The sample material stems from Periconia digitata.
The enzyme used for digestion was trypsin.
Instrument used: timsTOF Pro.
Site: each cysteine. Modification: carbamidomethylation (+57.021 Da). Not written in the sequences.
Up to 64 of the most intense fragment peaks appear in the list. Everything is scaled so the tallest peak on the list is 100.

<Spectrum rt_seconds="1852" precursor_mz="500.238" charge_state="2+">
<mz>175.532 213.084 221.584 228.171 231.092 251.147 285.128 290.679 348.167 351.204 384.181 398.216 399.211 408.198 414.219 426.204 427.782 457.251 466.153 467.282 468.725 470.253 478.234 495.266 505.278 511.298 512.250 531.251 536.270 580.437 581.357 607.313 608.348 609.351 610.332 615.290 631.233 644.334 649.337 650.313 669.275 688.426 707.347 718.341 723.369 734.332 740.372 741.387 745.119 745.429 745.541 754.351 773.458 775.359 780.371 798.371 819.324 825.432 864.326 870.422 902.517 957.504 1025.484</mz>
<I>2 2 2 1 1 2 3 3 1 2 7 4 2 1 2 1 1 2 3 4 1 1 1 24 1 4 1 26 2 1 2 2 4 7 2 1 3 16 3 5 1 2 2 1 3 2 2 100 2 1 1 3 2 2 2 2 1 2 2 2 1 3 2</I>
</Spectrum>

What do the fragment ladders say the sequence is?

From precursor m/z 500.238 and charge 2+, the neutral mass comes to 998.461 Da.

Series: y; read from: C-terminus; start: water plus a proton (19.018):
y(n) 384.181: +365.163 = a gap, not read here
y(n) 531.251: +147.070 = F
y(n) 644.334: +113.083 = L/I
y(n) 741.387: +97.053 = P
y(n) 870.422: +129.035 = E
The gap from the last y ion to the whole peptide (MH+) is 129.05, which corresponds to E

Reading, N- to C-terminus: EEPLF[gap 365.163] (unresolved stretches are given as masses). Mass does not tell L from I, so L stands for either.

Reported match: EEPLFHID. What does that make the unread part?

HID weighs 365.170, for the gap of 365.163.
Whole peptide: calculated 998.471 Da, measured 998.461.

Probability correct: 99%
Fragment ions: 231.092: a2, 251.147: HI internal, 384.181: y3, 398.216: LFH internal, 495.266: PLFH internal, 511.298: LFHI internal, 531.251: y4, 608.348: PLFHI internal, 644.334: y5, 723.369: y6-18, 741.387: y6, 870.422: y7